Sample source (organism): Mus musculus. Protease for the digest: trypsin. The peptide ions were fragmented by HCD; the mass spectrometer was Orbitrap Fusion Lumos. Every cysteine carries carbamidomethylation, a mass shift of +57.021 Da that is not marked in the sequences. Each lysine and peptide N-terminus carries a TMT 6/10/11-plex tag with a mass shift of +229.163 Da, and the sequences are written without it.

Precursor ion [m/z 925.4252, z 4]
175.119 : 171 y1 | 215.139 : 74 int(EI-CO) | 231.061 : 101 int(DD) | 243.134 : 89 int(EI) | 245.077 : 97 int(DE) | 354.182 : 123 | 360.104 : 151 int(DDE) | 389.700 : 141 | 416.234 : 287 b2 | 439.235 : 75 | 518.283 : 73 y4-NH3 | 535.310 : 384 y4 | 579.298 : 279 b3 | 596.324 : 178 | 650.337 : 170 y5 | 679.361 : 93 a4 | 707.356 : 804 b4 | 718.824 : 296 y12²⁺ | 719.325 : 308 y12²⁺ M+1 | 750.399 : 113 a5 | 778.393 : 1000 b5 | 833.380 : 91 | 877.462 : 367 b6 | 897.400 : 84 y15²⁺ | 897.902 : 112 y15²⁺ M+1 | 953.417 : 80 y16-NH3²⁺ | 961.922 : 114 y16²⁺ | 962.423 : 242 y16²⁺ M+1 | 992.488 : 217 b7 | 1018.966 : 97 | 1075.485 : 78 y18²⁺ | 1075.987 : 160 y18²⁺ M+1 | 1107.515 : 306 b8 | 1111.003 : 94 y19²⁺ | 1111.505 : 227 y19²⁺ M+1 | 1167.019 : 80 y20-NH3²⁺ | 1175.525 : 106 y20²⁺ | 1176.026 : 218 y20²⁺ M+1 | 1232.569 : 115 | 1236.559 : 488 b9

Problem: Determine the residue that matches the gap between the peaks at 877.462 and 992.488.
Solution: The gap is 115.026, which matches aspartate (D), residue mass 115.027.

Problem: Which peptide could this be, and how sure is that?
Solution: ADYQAVDDEIEANIEEIDANEEDIDDGFRR
Certainty: 0.99
Next best: none

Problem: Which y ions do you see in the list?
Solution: y1, y4, y5, y12, y15, y16, y18, y19 and y20.

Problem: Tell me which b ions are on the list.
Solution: b2, b3, b4, b5, b6, b7, b8 and b9.